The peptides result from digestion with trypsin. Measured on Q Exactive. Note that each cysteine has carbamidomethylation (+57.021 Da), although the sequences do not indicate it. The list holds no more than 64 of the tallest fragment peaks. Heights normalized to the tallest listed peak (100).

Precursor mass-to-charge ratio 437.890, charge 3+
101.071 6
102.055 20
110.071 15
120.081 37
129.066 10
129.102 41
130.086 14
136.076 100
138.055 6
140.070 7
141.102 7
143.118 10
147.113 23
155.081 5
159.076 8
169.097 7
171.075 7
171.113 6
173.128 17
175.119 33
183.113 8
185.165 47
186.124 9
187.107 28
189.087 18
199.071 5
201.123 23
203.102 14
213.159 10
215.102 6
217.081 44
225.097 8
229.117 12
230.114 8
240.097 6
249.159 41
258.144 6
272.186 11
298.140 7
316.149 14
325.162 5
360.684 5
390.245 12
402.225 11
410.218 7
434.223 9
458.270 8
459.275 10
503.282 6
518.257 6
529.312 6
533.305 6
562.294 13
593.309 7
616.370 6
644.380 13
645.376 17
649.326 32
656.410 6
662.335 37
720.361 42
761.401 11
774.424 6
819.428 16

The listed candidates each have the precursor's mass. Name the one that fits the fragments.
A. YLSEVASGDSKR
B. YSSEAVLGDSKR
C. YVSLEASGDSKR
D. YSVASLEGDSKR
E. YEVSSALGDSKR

(A)

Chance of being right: 0.99
Peak labels: imm. E at 102.06 | imm. Y at 136.08 | y1 at 175.12 | a2 at 249.16 | internal-VAS at 258.14 | internal-SEV-H2O at 298.14 | internal-SEV at 316.15 | y6^2 at 325.16 | y7^2 at 360.68 | y3 at 390.25 | y8^2 at 410.22 | y10^2 at 518.26 | y5 at 562.29 | y6 at 649.33 | y7 at 720.36 | y8 at 819.43